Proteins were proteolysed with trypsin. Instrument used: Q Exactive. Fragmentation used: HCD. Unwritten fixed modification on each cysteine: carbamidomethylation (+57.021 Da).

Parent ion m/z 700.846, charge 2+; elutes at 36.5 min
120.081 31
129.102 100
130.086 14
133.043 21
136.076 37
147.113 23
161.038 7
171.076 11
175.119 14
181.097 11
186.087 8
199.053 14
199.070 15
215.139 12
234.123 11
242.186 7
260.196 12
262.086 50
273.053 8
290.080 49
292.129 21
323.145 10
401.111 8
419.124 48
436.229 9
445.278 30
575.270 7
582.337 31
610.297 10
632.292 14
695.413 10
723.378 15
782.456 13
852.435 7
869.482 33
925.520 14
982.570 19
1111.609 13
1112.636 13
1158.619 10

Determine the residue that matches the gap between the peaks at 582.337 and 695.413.
Subtraction gives 113.076, which matches the residue mass of leucine or isoleucine (L/I) (113.084).

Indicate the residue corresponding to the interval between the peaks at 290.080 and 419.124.
A gap of 129.044 fits glutamate (E), residue mass 129.043.

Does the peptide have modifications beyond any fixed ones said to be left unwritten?
Negative.

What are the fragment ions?
147.113 y1
260.196 y2
445.278 y4
582.337 y5
695.413 y6
782.456 y7
869.482 y8
982.570 y9
1111.609 y10
290.080 b2
419.124 b3
129.102 y1-H2O
130.086 y1-NH3
242.186 y2-H2O
401.111 b3-H2O
133.043 a1
262.086 a2
186.087 int. GQ
323.145 int. HGQ
436.229 int. LHGQ

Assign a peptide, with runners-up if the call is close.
{"CEELSSLHGQLK": 0.99}

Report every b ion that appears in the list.
b2 and b3.

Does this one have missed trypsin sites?
There are none.

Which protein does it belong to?
Ribosome-binding protein 1 (Rrbp1, Q99PL5), residues 1136 to 1147; number of other genes with the same peptide: 1.